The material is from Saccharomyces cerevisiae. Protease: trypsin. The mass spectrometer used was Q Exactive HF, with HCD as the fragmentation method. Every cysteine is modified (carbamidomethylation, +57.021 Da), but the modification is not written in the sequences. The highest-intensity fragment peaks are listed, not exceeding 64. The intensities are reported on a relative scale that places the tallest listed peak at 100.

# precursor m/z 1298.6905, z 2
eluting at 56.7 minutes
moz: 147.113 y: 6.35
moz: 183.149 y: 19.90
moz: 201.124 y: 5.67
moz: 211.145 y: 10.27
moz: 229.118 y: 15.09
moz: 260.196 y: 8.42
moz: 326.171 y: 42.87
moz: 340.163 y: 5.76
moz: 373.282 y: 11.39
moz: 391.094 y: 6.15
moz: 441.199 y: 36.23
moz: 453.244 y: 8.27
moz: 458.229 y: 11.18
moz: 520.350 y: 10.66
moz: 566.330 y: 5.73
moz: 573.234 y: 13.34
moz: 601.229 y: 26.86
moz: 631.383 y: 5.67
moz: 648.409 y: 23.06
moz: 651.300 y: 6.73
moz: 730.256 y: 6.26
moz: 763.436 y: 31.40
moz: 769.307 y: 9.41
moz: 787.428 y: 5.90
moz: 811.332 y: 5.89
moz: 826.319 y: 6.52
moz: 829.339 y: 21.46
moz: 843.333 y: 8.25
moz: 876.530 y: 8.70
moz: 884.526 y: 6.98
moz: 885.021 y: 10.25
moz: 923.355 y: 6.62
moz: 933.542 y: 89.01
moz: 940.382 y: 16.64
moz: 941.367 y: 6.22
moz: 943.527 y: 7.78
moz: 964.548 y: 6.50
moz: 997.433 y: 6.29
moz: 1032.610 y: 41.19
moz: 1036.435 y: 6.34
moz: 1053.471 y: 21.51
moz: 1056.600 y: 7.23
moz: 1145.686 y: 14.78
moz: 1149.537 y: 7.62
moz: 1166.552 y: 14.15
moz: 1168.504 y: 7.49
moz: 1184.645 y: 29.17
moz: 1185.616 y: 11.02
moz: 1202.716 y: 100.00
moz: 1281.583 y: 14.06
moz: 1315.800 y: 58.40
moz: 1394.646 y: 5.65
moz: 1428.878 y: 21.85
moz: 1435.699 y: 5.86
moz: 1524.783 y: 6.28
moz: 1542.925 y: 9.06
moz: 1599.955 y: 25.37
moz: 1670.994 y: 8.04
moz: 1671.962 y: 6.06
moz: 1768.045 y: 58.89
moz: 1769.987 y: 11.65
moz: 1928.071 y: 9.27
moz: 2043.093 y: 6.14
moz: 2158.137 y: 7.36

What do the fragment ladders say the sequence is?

The precursor has m/z 1298.6905 and charge 2+, which gives a neutral mass of 2595.366 Da.

y series, C-terminal end first, starting from the mass of water plus a proton (19.018):
y1 147.113: +128.095 = K
y2 260.196: +113.083 = L/I
y3 373.282: +113.086 = L/I
y4 520.350: +147.068 = F
y5 648.409: +128.059 = Q
y6 763.436: +115.027 = D
y7 876.530: +113.094 = L/I
y8 933.542: +57.012 = G
y9 1032.610: +99.068 = V
y10 1145.686: +113.076 = L/I
y11 1202.716: +57.030 = G
y12 1315.800: +113.084 = L/I
y13 1428.878: +113.078 = L/I
y14 1542.925: +114.047 = N
y15 1599.955: +57.030 = G
y16 1670.994: +71.039 = A
y17 1768.045: +97.051 = P
y18 1928.071: +160.026 = C(+57.02)
y19 2043.093: +115.022 = D
y20 2158.137: +115.044 = D
What is left from the last y ion to MH+: 438.24 = a gap (residues unknown)

Series: b; read from: N-terminus; start: a proton (1.007):
b2 229.118: +228.111 = possibly D + L/I, or E + V, or M + P
b3 326.171: +97.053 = P
b? 829.339: +503.168 = a gap (residues unknown)
b? 997.433: +168.094 = possibly A + P
b? 1168.504: +171.071 = possibly G + N
b? 1281.583: +113.079 = L/I

From b 326.171, y 2158.137 and the neutral mass: 113.07 = L/I

These steps get as far as {228.111}PLDDCPAGNLLGLVGLDQFLLK, leaving the gaps open. L stands for leucine or isoleucine, which have the same mass.

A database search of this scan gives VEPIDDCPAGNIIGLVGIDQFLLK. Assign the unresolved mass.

228.111: VE, 228.111 by calculation
Its calculated mass is 2595.362 Da, and the precursor gives 2595.366.

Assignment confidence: 99%
Peak assignments:
147.113,y1
183.149,internal PI-CO
201.124,a2
211.145,internal PI
229.118,b2
260.196,y2
326.171,b3
340.163,internal PAGN
373.282,y3
391.094,internal DDC
441.199,internal PIDD
453.244,internal PAGNI
520.350,y4
566.330,internal PAGNII
601.229,internal PIDDC
631.383,y5-NH3
648.409,y5
651.300,b6-H2O
763.436,y6
811.332,b7-H2O
829.339,b7
876.530,y7
884.526,y17^2
885.021,y17^2 M+1
933.542,y8
964.548,y18^2
997.433,b9
1032.610,y9
1036.435,b10-H2O
1145.686,y10
1168.504,b11
1184.645,y22^2
1202.716,y11
1281.583,b12
1315.800,y12
1394.646,b13
1428.878,y13
1542.925,y14
1599.955,y15
1670.994,y16
1768.045,y17
1928.071,y18
2043.093,y19
2158.137,y20